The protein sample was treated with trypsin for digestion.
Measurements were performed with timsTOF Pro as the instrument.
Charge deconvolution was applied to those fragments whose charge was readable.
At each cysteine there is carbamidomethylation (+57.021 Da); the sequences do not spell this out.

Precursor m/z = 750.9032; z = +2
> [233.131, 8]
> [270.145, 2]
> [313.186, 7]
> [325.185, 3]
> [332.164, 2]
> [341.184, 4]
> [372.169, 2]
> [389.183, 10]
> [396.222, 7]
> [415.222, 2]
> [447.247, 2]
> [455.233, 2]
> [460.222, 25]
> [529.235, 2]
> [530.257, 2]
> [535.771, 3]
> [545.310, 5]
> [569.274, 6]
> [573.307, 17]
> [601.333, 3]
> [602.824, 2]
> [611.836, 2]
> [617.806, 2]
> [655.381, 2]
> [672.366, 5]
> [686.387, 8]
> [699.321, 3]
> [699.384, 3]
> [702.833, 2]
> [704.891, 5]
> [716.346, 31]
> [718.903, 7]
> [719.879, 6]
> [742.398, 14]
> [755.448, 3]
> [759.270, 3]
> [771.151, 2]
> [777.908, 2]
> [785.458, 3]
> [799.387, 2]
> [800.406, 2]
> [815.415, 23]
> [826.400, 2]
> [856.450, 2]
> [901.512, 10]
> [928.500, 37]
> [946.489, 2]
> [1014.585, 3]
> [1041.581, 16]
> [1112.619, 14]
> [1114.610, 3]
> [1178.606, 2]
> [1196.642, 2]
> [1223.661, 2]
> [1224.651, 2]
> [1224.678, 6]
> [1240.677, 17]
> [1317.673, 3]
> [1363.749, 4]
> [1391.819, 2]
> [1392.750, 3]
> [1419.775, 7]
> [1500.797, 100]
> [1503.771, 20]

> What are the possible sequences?
1. M(ox)IQAILVFNNHGK 0.99

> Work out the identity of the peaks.
233.13 is a2, 313.19 is internal IQA, 325.19 is b3-CH4SO, 389.18 is b3, 396.22 is b4-CH4SO, 455.23 is y4, 460.22 is b4, 545.31 is a5, 569.27 is y5, 573.31 is b5, 686.39 is b6, 699.32 is y6-NH3, 716.35 is y6, 718.90 is p-CH4SO++, 785.46 is b7, 815.42 is y7, 928.50 is y8, 1041.58 is y9, 1112.62 is y10, 1223.66 is y11-NH3, 1240.68 is y11, 1500.80 is p

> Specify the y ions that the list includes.
y4, y5, y6, y7, y8, y9, y10 and y11.

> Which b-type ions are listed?
b3, b4, b5, b6 and b7.

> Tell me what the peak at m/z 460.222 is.
The ion b4 accounts for m/z 460.222: the first 4 residues (MIQA), charge 1+.